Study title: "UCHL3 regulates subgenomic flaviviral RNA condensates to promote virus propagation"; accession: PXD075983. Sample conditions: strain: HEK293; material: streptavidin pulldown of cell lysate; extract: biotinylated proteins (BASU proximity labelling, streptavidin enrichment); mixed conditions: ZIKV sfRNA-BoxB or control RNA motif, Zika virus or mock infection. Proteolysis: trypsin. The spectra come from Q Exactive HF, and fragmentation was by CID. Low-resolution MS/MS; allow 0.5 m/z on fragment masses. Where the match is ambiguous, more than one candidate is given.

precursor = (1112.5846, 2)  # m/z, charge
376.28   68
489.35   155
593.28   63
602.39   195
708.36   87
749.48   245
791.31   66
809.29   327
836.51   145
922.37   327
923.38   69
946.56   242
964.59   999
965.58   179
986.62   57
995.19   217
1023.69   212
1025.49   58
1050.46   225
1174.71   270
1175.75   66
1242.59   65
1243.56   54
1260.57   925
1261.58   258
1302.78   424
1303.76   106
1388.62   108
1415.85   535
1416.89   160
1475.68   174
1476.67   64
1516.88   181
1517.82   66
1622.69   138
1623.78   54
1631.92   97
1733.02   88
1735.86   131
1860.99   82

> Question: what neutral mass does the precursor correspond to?
2223.155 Da, which is the difference m/z − 1.00728 multiplied by 2.

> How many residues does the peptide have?
A total of 17 residues.

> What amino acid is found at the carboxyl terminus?
That is cysteine (C).

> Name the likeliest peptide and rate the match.
- [TMTpro]-AILFSQPLQITDTQQGC[Carbamidomethyl] (very high)

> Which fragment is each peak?
* 593.28 = y5
* 708.36 = y6 +D
* 809.29 = y7 +T
* 922.37 = y8 +I
* 1050.46 = y9 +Q
* 1260.57 = y11 +PL
* 1388.62 = y12 +Q
* 1475.68 = y13 +S
* 1622.69 = y14 +F
* 1735.86 = y15 +L
* 376.28 = b1 +[TMTpro]-A
* 489.35 = b2 +I
* 602.39 = b3 +L
* 749.48 = b4 +F
* 836.51 = b5 +S
* 964.59 = b6 +Q
* 1174.71 = b8 +PL
* 1302.78 = b9 +Q
* 1415.85 = b10 +I
* 1516.88 = b11 +T
* 1631.92 = b12 +D
* 1733.02 = b13 +T
* 1860.99 = b14 +Q
* 791.31 = y7-H2O
* 1242.59 = y11-H2O
* 946.56 = b6-H2O
* 923.38 = y8 iso1
* 965.58 = b6 iso1
* 1175.75 = b8 iso1
* 1261.58 = y11 iso1
* 1303.76 = b9 iso1
* 1416.89 = b10 iso1
* 1476.67 = y13 iso1
* 1517.82 = b11 iso1
* 1623.78 = y14 iso1

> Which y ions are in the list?
y5, y6, y7, y8, y9, y11, y12, y13, y14 and y15.